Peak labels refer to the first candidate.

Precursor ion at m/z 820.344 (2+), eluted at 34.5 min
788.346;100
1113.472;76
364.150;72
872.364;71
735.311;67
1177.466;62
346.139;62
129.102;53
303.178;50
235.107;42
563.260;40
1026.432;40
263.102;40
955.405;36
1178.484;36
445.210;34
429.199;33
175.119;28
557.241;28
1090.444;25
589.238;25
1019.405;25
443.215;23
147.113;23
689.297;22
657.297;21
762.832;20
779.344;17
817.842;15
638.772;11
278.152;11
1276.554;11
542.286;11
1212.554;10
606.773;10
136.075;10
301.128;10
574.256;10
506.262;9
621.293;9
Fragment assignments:
- 788.35: precursor-CH4SO^2+
- 1113.47: y10-CH4SO
- 364.15: b3
- 872.36: y7
- 735.31: y6
- 1177.47: y10
- 346.14: b3-H2O
- 303.18: y2
- 235.11: a2
- 563.26: y4
- 263.10: b2
- 955.41: y8-CH4SO
- 445.21: b4-H2O
- 175.12: y1
- 557.24: y10-CH4SO^2+
- 1090.44: y9
- 589.24: y10^2+
- 1019.41: y8
- 689.30: y12^2+
- 657.30: y12-CH4SO^2+
- 762.83: y13^2+
- 638.77: y11^2+
- 1276.55: y11
- 606.77: y11-CH4SO^2+
- 621.29: b6
Suggested sequence: DFTVSAM(+15.99)HGDMEQR (near certain)
Elemental formula: C66H102N20O25S2
Intensity explained: 76%
Cleavages seen: 11 of 13
Measured neutral mass: 1638.673 Da
Residues the ladder does not order: G9-D10, M11-E12

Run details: Taxon: Nasonia vitripennis. The protease used was trypsin. The mass spectrometer was Q Exactive HF.